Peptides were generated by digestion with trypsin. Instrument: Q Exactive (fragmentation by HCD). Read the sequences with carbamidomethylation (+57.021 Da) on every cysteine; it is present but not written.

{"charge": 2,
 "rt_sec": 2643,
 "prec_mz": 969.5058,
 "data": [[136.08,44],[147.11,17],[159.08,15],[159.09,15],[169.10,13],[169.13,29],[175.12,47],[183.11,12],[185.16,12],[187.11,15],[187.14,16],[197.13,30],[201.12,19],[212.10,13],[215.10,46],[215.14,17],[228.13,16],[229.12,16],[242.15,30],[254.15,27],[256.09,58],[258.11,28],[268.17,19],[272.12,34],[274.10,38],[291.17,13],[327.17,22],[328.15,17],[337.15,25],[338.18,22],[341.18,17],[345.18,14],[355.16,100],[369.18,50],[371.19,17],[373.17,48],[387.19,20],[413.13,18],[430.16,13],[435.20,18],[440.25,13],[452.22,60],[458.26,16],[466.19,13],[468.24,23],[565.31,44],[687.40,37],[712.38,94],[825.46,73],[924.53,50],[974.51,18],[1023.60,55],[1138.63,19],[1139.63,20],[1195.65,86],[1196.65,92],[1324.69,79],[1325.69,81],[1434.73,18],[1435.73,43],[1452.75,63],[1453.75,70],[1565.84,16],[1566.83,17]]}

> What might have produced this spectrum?
VDGTIQEGDVVIFINYR - 99%

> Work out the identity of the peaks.
* 136.08 = imm(Y)
* 159.08 = internal GT
* 175.12 = y1
* 187.11 = a2
* 187.14 = internal TI-CO
* 197.13 = internal TI-H2O
* 215.10 = b2
* 215.14 = internal TI
* 228.13 = internal IN
* 242.15 = internal IQ
* 256.09 = internal DGT-H2O
* 258.11 = internal QE
* 272.12 = b3
* 274.10 = internal DGT
* 338.18 = y2
* 345.18 = a4
* 355.16 = b4-H2O
* 371.19 = internal IQE
* 373.17 = b4
* 387.19 = internal DGTI
* 430.16 = internal QEGD
* 435.20 = y3-NH3
* 452.22 = y3
* 468.24 = b5-H2O
* 565.31 = y4
* 712.38 = y5
* 825.46 = y6
* 924.53 = y7
* 1023.60 = y8
* 1138.63 = y9
* 1139.63 = y9 M+1
* 1195.65 = y10
* 1196.65 = y10 M+1
* 1324.69 = y11
* 1325.69 = y11 M+1
* 1434.73 = y12-H2O
* 1435.73 = y12-NH3
* 1452.75 = y12
* 1453.75 = y12 M+1
* 1565.84 = y13
* 1566.83 = y13 M+1

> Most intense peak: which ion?
Assignment for m/z 355.16: b4-H2O, i.e. the first 4 residues (VDGT), charge 1+ after loss of water.